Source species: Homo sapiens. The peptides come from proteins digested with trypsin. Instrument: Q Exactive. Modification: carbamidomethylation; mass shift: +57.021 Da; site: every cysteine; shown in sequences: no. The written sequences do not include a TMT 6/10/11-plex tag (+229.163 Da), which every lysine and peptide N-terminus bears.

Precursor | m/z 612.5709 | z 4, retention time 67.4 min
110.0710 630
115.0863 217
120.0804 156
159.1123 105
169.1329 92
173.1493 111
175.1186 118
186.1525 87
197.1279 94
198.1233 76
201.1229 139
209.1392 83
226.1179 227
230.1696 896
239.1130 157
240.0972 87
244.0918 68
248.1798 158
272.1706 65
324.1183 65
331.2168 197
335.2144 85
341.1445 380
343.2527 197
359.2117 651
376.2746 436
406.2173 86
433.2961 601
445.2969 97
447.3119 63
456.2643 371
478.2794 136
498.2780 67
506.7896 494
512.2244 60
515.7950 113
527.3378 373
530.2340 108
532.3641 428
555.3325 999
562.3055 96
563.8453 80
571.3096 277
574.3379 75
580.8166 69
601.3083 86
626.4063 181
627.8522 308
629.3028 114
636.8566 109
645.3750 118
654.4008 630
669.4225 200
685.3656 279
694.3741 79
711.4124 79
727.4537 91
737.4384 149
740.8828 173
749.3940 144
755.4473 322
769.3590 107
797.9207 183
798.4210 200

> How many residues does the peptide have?
18 amino acid residues.

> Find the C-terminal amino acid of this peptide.
K = lysine.

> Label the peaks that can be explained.
169.13	PV-CO internal
197.13	PV internal
198.12	PQ-CO internal
201.12	VT internal
226.12	PQ internal
230.17	whole tag
244.09	QD internal
331.22	a(1)
341.14	PQD internal
359.21	b(1)
376.27	y(1)
445.30	y(2)-H3PO4
456.26	b(2)
478.28	y(7)-H3PO4^2+
506.79	y(8)-H3PO4^2+
527.34	a(3)
555.33	b(3)
571.31	y(9)-H3PO4^2+
574.34	y(3)-H3PO4
626.41	a(4)
627.85	y(10)-H3PO4^2+
645.38	y(4)-H3PO4
654.40	b(4)
685.37	y(11)-H3PO4^2+
727.45	a(5)
737.44	b(5)-H2O
749.39	y(12)-H3PO4^2+
755.45	b(5)
797.92	y(13)-H3PO4^2+
798.42	y(13)-H3PO4^2+ isotope

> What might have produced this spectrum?
EPVVTPQDLEGPGRAES(+79.97)K [0.99]

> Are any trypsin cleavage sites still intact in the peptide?
Uncut after R14; total 1.

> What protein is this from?
Microtubule-associated protein 1S (MAP1S, Q66K74), residues 456 to 473.

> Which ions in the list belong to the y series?
y1.

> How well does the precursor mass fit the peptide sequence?
A theoretical m/z of 612.5700 puts the error at +1.4 ppm.